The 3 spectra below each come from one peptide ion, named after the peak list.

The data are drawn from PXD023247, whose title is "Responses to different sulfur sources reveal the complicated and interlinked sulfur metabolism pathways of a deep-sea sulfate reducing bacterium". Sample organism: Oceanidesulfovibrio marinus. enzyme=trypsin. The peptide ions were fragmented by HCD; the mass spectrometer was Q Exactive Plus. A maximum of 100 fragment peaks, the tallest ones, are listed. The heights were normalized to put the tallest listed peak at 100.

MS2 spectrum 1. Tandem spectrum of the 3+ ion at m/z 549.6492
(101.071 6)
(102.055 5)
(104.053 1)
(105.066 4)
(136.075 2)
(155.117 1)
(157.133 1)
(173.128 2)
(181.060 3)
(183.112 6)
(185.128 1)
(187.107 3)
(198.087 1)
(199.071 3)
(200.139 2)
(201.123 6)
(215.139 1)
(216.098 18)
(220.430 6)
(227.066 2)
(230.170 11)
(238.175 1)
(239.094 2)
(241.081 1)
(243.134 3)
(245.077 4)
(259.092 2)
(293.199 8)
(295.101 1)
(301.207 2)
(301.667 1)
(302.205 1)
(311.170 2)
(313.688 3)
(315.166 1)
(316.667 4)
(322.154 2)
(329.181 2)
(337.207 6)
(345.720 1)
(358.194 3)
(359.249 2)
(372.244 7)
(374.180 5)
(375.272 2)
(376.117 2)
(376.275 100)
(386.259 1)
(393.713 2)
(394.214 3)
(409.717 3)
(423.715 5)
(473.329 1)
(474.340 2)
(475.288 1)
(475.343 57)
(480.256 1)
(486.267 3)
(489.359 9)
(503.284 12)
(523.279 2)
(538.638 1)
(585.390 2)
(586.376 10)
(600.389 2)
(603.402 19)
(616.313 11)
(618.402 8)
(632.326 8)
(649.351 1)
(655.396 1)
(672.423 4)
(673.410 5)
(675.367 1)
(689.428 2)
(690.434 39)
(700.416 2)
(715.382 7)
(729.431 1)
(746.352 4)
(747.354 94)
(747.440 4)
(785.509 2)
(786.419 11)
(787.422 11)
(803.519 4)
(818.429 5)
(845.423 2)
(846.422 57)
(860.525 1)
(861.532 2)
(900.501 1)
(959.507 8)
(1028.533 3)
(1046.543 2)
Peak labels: 376.275 -> y1, 489.359 -> y2, 618.402 -> y3, 747.440 -> y4, 860.525 -> y5, 616.313 -> b4, 715.382 -> b5, 786.419 -> b6, 359.249 -> y1-17, 600.389 -> y3-18, 729.431 -> y4-18, 102.055 -> immonium E, 230.170 -> cleaved tag, 787.422 -> b6+i, 861.532 -> y5+i
Top candidate: (tmt)-DAAEVALEEIK(tmt) with an M+1 precursor
Confidence: good

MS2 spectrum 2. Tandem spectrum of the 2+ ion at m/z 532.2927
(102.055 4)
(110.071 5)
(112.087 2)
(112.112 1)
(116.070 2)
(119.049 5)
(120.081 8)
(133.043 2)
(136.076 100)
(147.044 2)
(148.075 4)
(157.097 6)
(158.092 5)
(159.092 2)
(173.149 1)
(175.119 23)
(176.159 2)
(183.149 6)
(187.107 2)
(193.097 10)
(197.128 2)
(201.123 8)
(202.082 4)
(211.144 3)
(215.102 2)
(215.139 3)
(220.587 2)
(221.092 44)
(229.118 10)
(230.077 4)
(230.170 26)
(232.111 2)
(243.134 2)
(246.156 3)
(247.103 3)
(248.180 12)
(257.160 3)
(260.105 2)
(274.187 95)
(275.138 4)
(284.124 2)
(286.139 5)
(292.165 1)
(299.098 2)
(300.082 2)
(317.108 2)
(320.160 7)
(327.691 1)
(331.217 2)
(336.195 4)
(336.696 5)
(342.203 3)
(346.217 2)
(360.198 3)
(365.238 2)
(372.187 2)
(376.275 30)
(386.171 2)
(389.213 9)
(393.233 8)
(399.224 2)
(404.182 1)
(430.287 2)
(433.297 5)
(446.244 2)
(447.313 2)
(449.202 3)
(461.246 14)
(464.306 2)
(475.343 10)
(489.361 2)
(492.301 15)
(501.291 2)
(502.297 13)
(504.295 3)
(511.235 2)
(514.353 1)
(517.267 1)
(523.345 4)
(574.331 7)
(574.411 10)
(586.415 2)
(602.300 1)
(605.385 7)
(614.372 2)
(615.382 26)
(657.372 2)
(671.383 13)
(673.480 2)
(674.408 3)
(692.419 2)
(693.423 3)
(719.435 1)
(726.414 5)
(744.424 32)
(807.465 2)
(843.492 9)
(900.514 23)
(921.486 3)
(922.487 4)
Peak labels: 175.119 -> y1, 274.187 -> y2, 389.213 -> y3, 502.297 -> y4, 615.382 -> y5, 744.424 -> y6, 843.492 -> y7, 900.514 -> y8, 221.092 -> b2, 320.160 -> b3, 449.202 -> b4, 158.092 -> y1-17, 257.160 -> y2-17, 372.187 -> y3-17, 726.414 -> y6-18, 193.097 -> a2, 292.165 -> a3, 157.097 -> internal GV, 187.107 -> internal DV-28, 201.123 -> internal VE-28, 215.102 -> internal DV, 215.139 -> internal EL-28, 229.118 -> internal VE, 243.134 -> internal EL, 286.139 -> internal GVE, 342.203 -> internal VEL, 399.224 -> internal GVEL, 102.055 -> immonium E, 112.087 -> immonium R-17, 136.076 -> immonium Y
Top candidate: YGVELLDVR
Confidence: firm

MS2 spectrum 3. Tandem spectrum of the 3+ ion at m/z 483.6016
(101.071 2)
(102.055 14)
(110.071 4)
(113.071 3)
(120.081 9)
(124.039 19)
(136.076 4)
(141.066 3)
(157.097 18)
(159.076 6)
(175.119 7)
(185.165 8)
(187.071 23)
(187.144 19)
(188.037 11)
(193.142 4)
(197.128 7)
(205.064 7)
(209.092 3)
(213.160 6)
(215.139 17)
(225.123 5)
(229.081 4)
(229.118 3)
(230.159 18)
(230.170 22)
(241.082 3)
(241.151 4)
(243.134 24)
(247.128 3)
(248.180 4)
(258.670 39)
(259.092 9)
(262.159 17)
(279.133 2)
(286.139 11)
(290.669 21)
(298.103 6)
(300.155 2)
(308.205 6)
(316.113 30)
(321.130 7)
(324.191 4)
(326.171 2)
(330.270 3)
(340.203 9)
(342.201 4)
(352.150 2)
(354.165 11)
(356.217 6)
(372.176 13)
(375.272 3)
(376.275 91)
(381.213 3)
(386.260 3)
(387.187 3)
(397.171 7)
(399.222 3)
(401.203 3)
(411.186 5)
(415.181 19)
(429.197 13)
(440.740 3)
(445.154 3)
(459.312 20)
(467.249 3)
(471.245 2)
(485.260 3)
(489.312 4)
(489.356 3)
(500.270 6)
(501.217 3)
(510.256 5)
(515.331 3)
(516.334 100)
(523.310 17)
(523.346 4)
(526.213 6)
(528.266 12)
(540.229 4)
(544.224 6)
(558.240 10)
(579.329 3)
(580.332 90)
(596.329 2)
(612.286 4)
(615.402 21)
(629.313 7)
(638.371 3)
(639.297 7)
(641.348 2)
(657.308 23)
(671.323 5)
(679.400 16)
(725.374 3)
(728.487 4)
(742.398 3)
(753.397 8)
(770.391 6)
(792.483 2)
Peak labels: 376.275 -> y1, 523.310 -> y2, 262.159 -> y2^2, 580.332 -> y3, 290.669 -> y3^2, 679.400 -> y4, 340.203 -> y4^2, 792.483 -> y5, 157.097 -> b2, 286.139 -> b3, 415.181 -> b4, 528.266 -> b5, 657.308 -> b6, 770.391 -> b7, 459.312 -> y2-64, 230.159 -> y2-64^2, 516.334 -> y3-64, 258.670 -> y3-64^2, 615.402 -> y4-64, 308.205 -> y4-64^2, 728.487 -> y5-64, 397.171 -> b4-18, 510.256 -> b5-18, 639.297 -> b6-18, 387.187 -> a4, 500.270 -> a5, 629.313 -> a6, 742.398 -> a7, 298.103 -> internal GEE-18, 316.113 -> internal GEE, 324.191 -> internal EIV-18, 342.201 -> internal EIV, 354.165 -> internal EEI-18, 356.217 -> internal IEI, 372.176 -> internal EEI, 399.222 -> internal EIVG, 429.197 -> internal GEEI, 485.260 -> internal EIEI, 501.217 -> internal EEIE, 102.055 -> immonium E, 230.170 -> cleaved tag
Top candidate: VGEEIEIVGM(ox)K(tmt)
Confidence: firm